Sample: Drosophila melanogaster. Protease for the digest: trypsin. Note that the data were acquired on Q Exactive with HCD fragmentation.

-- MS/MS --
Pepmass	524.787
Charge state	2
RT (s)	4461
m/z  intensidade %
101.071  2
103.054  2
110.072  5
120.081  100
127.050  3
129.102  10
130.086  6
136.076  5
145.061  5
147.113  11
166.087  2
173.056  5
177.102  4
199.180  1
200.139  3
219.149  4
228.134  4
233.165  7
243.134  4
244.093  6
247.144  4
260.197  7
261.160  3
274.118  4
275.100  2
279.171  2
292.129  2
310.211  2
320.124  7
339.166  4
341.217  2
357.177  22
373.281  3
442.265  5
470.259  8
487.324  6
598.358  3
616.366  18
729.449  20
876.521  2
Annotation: [(147.113, "y1"), (260.197, "y2"), (373.281, "y3"), (487.324, "y4"), (616.366, "y5"), (729.449, "y6"), (876.521, "y7"), (173.056, "b2"), (320.124, "b3"), (129.102, "y1-H2O"), (130.086, "y1-NH3"), (598.358, "y5-H2O"), (145.061, "a2"), (292.129, "a3"), (200.139, "internal NL-CO"), (228.134, "internal NL"), (233.165, "internal FL-CO"), (243.134, "internal LE"), (244.093, "internal EN"), (261.160, "internal FL"), (339.166, "internal LEN-H2O"), (341.217, "internal NLI"), (357.177, "internal LEN"), (470.259, "internal LENL"), (120.081, "imm. F")]
Candidates:
1. DGFLENLIK (99%)
Modifications: none | Molecular formula: C48H77N11O15 | Theoretical neutral mass: 1047.5601 Da | Matched intensity: 85% | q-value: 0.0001 | Protein: GH11143p (Dci, Q8MR61) | Protein positions: 223-231 | Neutral mass: 1047.559 Da | Order not shown by the fragments: D1-G2